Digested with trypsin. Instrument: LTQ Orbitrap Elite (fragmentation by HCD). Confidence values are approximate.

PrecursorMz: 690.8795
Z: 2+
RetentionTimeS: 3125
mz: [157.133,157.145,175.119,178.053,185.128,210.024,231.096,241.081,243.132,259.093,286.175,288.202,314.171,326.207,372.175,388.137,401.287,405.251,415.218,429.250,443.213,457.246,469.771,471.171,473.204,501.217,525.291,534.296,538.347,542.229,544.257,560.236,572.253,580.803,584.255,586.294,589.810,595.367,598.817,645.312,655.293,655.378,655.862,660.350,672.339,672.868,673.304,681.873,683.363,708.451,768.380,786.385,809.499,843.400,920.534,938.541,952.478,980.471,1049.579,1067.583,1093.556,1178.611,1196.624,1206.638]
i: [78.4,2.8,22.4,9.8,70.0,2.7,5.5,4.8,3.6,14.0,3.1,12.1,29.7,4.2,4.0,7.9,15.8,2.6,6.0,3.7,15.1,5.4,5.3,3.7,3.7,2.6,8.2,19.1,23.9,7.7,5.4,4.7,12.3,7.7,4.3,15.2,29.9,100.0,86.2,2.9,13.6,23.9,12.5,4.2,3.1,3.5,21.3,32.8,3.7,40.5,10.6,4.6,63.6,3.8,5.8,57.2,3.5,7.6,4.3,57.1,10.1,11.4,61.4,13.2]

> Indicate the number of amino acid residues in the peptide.
12 residues long.

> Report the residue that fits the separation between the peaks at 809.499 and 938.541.
Subtraction gives 129.042, which matches the residue mass of glutamate (E) (129.043).

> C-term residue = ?
The residue is arginine (R).

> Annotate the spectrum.
y1+ = 175.119, y2+ = 288.202, y3+ = 401.287, y4+ = 538.347, y5+ = 595.367, y6+ = 708.451, y7+ = 809.499, y7++ = 405.251, y8+ = 938.541, y8++ = 469.771, y9+ = 1067.583, y9++ = 534.296, y10+ = 1196.624, y10++ = 598.817, b2+ = 185.128, b3+ = 314.171, b4+ = 443.213, b5+ = 572.253, b6+ = 673.304, b7+ = 786.385, b9+ = 980.471, b10+ = 1093.556, b11+ = 1206.638, y8-H2O+ = 920.534, y9-H2O+ = 1049.579, y9-H2O++ = 525.291, y10-H2O+ = 1178.611, y10-H2O++ = 589.810, b6-H2O+ = 655.293, b7-H2O+ = 768.380, a2+ = 157.133, a3+ = 286.175, a4+ = 415.218, a5+ = 544.257, a6+ = 645.312, a9+ = 952.478, parent-H2O++ = 681.873, internal ET = 231.096, internal EE-H2O = 241.081, internal LE = 243.132, internal EE = 259.093, internal LEE = 372.175, internal EEE = 388.137, internal LEEE = 501.217

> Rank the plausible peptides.
ALEEETIGHLLR
How sure: 0.99
Runners-up: -

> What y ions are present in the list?
y1, y2, y3, y4, y5, y6, y7, y8, y9 and y10.

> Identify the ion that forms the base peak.
m/z 595.367: y5+, the last 5 residues (GHLLR), charge 1+.

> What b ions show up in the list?
b2, b3, b4, b5, b6, b7, b9, b10 and b11.